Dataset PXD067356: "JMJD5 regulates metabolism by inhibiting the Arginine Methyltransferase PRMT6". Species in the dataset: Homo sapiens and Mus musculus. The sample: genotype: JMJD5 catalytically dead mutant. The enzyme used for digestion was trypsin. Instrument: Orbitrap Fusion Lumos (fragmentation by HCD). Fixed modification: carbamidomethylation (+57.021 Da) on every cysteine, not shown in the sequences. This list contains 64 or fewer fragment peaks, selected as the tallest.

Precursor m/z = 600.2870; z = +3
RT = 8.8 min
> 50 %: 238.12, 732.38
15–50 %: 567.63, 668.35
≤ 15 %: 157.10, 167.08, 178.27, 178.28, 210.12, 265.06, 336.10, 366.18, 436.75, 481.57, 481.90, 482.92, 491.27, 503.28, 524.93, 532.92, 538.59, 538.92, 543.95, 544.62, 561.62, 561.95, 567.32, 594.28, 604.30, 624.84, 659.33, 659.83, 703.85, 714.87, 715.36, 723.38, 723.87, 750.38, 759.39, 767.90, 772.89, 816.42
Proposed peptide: S(ph)PAQSDSTTQRRTVGK 90%
PTMs: phosphorylation on S1; Molecular formula: C68H120N25O30P; Precursor mass error: +1.2 ppm; Matched intensity: 87%; Cleavages seen: 6 of 15
Fragment matches: 567.32 is y10++; 624.84 is y11++ +D; 668.35 is y12++ +S; 732.38 is y13++ +Q; 767.90 is y14++ +A; 816.42 is y15++ +P; 544.62 is y15+++; 265.06 is b2 +S(ph)P; 336.10 is b3 +A; 723.38 is y13-H2O++; 723.87 is y13-NH3++; 759.39 is y14-NH3++; 167.08 is b2-H3PO4; 238.12 is b3-H3PO4; 366.18 is b4-H3PO4; 567.63 is precursor-H3PO4+++; 594.28 is precursor-H2O+++; 157.10 is VG internal